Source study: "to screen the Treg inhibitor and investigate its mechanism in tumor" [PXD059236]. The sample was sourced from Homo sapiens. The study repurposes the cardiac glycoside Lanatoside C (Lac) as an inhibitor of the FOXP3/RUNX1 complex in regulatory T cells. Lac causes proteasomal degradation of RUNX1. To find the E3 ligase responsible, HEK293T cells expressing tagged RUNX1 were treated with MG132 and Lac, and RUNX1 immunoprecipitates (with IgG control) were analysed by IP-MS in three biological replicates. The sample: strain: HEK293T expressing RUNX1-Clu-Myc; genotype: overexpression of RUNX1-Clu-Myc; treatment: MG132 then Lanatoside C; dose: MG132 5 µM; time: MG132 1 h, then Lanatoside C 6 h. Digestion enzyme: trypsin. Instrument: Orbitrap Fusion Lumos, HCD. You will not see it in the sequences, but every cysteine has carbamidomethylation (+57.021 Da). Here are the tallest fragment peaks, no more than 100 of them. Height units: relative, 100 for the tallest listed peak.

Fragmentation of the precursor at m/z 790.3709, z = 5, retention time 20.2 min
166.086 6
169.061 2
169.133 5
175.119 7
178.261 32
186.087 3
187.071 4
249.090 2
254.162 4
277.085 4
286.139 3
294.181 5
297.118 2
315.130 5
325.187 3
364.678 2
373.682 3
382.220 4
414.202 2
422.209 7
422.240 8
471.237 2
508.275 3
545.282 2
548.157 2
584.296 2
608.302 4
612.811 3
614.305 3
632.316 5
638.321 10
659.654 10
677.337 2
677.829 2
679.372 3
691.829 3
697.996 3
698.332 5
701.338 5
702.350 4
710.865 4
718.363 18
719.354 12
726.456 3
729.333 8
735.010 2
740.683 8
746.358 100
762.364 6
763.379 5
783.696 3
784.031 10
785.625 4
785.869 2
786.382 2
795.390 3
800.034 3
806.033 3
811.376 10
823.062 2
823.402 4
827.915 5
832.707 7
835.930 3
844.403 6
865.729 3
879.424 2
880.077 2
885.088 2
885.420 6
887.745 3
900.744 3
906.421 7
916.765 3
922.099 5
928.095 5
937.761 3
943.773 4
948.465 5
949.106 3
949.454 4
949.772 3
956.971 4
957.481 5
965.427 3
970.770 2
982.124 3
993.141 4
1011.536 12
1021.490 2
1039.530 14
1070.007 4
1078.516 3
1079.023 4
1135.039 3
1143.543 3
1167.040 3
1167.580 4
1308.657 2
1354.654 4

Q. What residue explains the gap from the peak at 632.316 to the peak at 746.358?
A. The step is 114.042; asparagine (N) has residue mass 114.043 and matches it.

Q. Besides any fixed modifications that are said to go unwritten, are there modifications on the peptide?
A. Yes, the peptide has oxidation on M14 and oxidation on M33.

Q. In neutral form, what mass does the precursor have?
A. Applying (m/z − 1.00728) × 5 yields 3946.818 Da.

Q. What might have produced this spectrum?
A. RPQYSNPPVQGEVM(+15.99)EGADNQGAGEQGRPVRQNM(+15.99)YR (99%)

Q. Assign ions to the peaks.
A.
169.061 → internal GE-18
175.119 → y1
186.087 → internal QG
187.071 → internal GE
249.090 → internal M(+15.99)E-28
254.162 → b2
277.085 → internal M(+15.99)E
286.139 → internal GEV
294.181 → internal PPV
297.118 → internal QGE-18
315.130 → internal QGE
325.187 → internal PVQ
364.678 → b6-18^2
373.682 → b6^2
382.220 → b3
422.209 → b7^2
422.240 → internal PPVQ
545.282 → b4
584.296 → b10^2
608.302 → internal PPVQGE
612.811 → b11^2
614.305 → b5-18
632.316 → b5
638.321 → y10-17^2
659.654 → y17^3
677.337 → b12^2
697.996 → y18^3
698.332 → y18^3 isotope
702.350 → y11-17^2
710.865 → y11^2
718.363 → a6
729.333 → b6-17
740.683 → y20^3
746.358 → b6
783.696 → y21^3
795.390 → y13-17^2
832.707 → y22^3
865.729 → y23^3
1011.536 → a9
1039.530 → b9
1167.580 → b10

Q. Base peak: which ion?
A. m/z 746.358: b6, the first 6 residues (RPQYSN), charge 1+.

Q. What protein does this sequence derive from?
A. Y-box-binding protein 1 (YBX1, P67809), residues 205 to 239.